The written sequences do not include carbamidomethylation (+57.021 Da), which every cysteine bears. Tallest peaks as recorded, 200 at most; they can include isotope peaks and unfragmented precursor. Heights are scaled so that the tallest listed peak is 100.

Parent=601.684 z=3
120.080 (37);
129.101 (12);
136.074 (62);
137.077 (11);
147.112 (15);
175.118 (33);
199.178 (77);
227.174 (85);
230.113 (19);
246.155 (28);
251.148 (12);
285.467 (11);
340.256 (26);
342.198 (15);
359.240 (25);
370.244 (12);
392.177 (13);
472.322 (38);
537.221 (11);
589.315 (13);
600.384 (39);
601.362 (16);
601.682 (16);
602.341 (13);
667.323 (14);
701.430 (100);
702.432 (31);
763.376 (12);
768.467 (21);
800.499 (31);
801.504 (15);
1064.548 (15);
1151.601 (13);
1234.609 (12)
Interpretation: ILILDYGSQVTQLIAR
P(correct): 99%
Modified residues: none; Share of listed intensity explained: 69%; Bond coverage: 8 of 15; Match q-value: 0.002; Stretches of unproven order: L4-Q9, T11-Q12
Peaks accounted for:
* 136.074 = Y immonium
* 137.077 = Y immonium isotope
* 175.118 = y1
* 199.178 = a2
* 227.174 = b2
* 230.113 = internal TQ
* 246.155 = y2
* 340.256 = b3
* 342.198 = internal ILD
* 359.240 = y3
* 392.177 = internal LDY
* 472.322 = y4
* 601.682 = prec+++
* 701.430 = y6
* 702.432 = y6 isotope
* 800.499 = y7
* 801.504 = y7 isotope

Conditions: enzyme=trypsin. Instrument: Orbitrap Exploris 480 (fragmentation by HCD).